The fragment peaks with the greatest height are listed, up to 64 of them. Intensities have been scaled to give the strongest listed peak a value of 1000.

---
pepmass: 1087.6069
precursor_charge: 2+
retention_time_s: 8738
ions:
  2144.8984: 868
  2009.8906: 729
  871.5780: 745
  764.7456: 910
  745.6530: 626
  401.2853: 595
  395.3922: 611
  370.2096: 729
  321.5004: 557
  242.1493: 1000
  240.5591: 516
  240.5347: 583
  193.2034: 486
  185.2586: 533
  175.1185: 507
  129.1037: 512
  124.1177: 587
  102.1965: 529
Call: IQQIAMEM(ox)QLTPFLILLR
Posterior probability: 0.50
Alternatives: IQQIAM(ox)EMQLTPFLILLR (0.40)
The doubt is over which residue is modified.
Protein match: Peregrin (Brpf1, B2RRD7)
Location: 620-637
Precursor neutral mass: 2173.199 Da
Identified fragments (top candidate):
175.1185 y1
242.1493 b2
370.2096 b3
401.2853 y3
871.5780 y7

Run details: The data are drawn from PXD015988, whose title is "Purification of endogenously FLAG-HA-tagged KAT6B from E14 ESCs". In terms of species, the sample is from Mus musculus. Endogenous KAT6B was tagged at its N-terminus with FLAG-HA by CRISPR editing in mouse E14 embryonic stem cells, and KAT6B with its associated proteins was purified from nuclear extract by anti-FLAG affinity purification to identify interaction partners. Three replicate purifications were analysed. Digested with trypsin. Tandem mass spectra were obtained on Orbitrap Fusion Lumos by means of HCD fragmentation.